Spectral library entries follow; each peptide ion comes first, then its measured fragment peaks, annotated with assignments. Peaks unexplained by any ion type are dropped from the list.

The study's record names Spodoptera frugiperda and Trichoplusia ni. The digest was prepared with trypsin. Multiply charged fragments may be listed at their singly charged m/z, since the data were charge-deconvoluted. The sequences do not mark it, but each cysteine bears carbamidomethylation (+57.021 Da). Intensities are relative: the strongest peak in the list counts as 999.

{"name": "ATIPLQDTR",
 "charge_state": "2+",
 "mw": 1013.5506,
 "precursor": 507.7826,
 "data": {"145.097": [20, "a2"],"155.081": [39, "b2-H2O"],"173.092": [49, "b2"],"175.118": [18, "y1"],"183.149": [71, "int(IP-CO)"],"211.145": [19, "int(IP)"],"268.165": [67, "b3-H2O"],"276.166": [177, "y2"],"391.193": [13, "y3"],"454.227": [24, "int(PLQD)"],"519.254": [101, "y4"],"632.335": [95, "y5"],"729.389": [999, "y6"],"842.465": [52, "y7"]}}
Match confidence: confident, 99%

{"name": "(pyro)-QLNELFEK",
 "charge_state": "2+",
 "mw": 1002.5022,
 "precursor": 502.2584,
 "data": {"120.081": [75, "imm F"],"129.103": [217, "y1-H2O"],"130.087": [189, "y1-NH3"],"147.113": [562, "y1"],"197.129": [669, "a2"],"216.098": [45, "int(NE-CO)"],"225.124": [238, "b2"],"226.082": [139, "int(NE-H2O)"],"243.134": [61, "int(EL)"],"244.093": [331, "int(NE)"],"249.123": [75, "int(FE-CO)"],"258.145": [881, "y2-H2O"],"276.156": [999, "y2"],"277.119": [97, "int(FE)"],"339.167": [468, "b3"],"357.176": [92, "int(LNE)"],"390.201": [25, "y6 2+"],"423.225": [825, "y3"],"440.213": [42, "a4"],"451.182": [136, "b4-NH3"],"468.210": [367, "b4"],"536.311": [605, "y4"],"581.290": [17, "b5"],"647.341": [209, "y5-H2O"],"665.350": [294, "y5"],"761.379": [21, "y6-H2O"],"762.372": [98, "y6-NH3"],"779.392": [271, "y6"]}}
Match confidence: confident, 99%

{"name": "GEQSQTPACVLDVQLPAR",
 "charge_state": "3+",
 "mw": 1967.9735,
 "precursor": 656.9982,
 "data": {"133.043": [57, "imm C(cam)"],"159.076": [37, "a2"],"169.098": [44, "int(PA)"],"175.119": [155, "y1"],"187.072": [56, "b2"],"213.160": [41, "int(VL)"],"228.134": [54, "int(VQ)"],"229.119": [124, "int(LD)"],"270.146": [39, "int(TPA)"],"315.130": [115, "b3"],"326.185": [97, "y3-NH3"],"329.129": [50, "int(PAC)"],"343.208": [255, "y3"],"402.169": [54, "b4"],"428.195": [42, "int(PACV)"],"584.352": [490, "y5"],"631.270": [196, "b6"],"683.420": [521, "y6"],"798.450": [999, "y7"],"911.532": [729, "y8"],"959.388": [40, "b9"],"1010.604": [197, "y9"]}}
Match confidence: confident, 99%

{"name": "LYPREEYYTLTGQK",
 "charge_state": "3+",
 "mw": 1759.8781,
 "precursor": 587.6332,
 "data": {"129.103": [36, "y1-H2O"],"130.086": [17, "y1-NH3"],"136.076": [303, "imm Y"],"147.113": [47, "y1"],"187.144": [13, "int(TL-CO)"],"215.138": [38, "int(TL)"],"249.160": [214, "a2"],"258.146": [32, "y2-NH3"],"277.155": [37, "b2"],"332.193": [50, "y3"],"433.240": [79, "y4"],"512.245": [30, "int(PREE)"],"546.323": [54, "y5"],"647.366": [118, "y6"],"675.311": [41, "int(PREEY)"],"733.868": [62, "y12-H2O 2+"],"788.391": [61, "b6"],"810.436": [37, "y7"],"838.377": [50, "int(PREEYY)"],"951.452": [55, "b7"],"1114.512": [14, "b8"],"1467.723": [137, "y12-NH3"],"1484.739": [999, "y12"],"1647.794": [90, "y13"]}}
Match confidence: confident, 99%